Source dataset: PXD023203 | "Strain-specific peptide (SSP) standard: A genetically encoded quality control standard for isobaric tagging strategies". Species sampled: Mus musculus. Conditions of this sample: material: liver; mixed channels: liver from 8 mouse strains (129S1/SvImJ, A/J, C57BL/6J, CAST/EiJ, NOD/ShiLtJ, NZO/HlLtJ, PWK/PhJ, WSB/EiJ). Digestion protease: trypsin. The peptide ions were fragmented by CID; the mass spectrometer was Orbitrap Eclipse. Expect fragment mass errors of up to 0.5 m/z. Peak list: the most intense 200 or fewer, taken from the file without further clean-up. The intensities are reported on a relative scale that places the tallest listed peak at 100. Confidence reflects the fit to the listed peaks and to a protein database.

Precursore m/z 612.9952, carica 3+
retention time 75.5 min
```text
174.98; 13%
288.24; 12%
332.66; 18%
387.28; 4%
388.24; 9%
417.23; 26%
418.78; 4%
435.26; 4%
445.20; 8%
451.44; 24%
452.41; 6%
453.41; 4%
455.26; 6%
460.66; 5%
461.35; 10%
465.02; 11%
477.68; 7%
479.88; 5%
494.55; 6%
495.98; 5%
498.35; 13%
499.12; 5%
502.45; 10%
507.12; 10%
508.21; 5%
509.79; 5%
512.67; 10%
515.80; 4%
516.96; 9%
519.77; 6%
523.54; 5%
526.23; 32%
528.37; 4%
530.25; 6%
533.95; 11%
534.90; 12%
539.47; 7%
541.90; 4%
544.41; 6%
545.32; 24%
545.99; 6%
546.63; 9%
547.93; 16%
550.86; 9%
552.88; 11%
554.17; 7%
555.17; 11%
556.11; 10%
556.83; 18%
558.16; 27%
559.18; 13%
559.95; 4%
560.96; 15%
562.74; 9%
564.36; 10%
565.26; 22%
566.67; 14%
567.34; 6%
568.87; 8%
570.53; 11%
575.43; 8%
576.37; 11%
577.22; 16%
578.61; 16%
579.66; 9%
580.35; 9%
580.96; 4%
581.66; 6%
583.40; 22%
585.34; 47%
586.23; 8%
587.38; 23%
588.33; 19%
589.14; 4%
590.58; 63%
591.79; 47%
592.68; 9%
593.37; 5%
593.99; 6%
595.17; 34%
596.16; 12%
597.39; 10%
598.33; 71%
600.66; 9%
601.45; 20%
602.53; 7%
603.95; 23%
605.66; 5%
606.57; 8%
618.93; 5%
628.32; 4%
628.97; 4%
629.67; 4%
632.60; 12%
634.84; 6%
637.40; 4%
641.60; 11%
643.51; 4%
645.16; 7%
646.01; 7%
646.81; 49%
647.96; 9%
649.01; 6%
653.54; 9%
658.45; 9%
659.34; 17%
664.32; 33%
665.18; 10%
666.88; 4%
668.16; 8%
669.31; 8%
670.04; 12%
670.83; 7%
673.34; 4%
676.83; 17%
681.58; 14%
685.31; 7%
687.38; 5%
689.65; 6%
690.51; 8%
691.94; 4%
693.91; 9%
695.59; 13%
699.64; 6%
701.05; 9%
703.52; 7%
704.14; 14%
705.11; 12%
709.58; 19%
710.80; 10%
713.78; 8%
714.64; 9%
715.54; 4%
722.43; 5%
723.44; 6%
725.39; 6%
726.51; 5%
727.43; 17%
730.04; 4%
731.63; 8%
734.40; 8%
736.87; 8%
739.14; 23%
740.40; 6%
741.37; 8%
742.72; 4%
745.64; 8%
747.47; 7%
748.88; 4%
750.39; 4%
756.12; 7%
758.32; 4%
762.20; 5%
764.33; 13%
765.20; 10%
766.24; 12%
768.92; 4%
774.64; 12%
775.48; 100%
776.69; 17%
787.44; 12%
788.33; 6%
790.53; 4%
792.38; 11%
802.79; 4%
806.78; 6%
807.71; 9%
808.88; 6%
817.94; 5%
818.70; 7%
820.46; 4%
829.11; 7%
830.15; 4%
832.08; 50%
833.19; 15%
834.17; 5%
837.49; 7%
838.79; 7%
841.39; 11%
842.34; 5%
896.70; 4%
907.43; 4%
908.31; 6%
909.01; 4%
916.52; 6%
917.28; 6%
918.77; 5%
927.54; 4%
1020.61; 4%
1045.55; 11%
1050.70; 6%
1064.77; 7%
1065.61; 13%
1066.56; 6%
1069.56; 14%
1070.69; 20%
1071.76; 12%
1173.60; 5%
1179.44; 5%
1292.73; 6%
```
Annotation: y1 +R (174.98), y2 +I (288.24), y3 +E (417.23), y4 +Q (545.32), y5 +L (658.45), y6 +E (787.44), y7 +E (916.52), y8 +E (1045.55), y9 +Q (1173.60), y9++ (587.38), b2 +[TMTpro]-M[Oxidation]L (565.26), b3 +V (664.32), b4 +Q (792.38), b6++ +EE (526.23), b7++ +E (590.58), b8 +L (1292.73), b8++ (646.81), b10++ +QE (775.48), b11++ +I (832.08), b3 iso1 (665.18), y6 iso1 (788.33)
Proposed peptide: [TMTpro]-M[Oxidation]LVQEEELQEIR
Certainty: 0.99
Also possible: -
Modified residues: a TMTpro tag on the N-terminus and oxidation on M1 | Elemental formula: C72[13C]7H134N18[15N]2O27S | Monoisotopic mass: 1835.9624 Da | Precursor error: +0.8 ppm | Bonds covered: 10 of 11 | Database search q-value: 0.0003 | Order not shown by the fragments: M1-L2